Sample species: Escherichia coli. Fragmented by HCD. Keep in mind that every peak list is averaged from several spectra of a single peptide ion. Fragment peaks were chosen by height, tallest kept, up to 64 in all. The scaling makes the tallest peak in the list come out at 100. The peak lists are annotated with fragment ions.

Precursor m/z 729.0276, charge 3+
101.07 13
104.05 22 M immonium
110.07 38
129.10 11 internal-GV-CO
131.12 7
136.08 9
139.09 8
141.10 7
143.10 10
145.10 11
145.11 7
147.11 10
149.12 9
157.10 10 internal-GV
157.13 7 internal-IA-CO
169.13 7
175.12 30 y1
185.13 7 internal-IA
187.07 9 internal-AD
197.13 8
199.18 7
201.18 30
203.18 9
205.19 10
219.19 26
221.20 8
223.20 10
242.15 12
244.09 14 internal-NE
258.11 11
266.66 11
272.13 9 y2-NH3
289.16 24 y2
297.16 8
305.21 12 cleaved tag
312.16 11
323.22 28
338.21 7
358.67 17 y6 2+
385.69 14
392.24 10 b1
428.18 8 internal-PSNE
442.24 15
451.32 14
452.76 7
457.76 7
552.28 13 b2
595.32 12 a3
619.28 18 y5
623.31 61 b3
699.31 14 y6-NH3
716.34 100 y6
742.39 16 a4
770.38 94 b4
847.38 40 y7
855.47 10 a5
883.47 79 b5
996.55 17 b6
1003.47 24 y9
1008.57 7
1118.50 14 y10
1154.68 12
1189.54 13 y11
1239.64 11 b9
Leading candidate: (+304.21)-SC(+57.02)AFLIADGVMPSNENR (secure)
Calculated mass: 2184.0610 Da; Share of listed intensity explained: 64%; Protein: Alanine--tRNA ligase (alaS, P00957)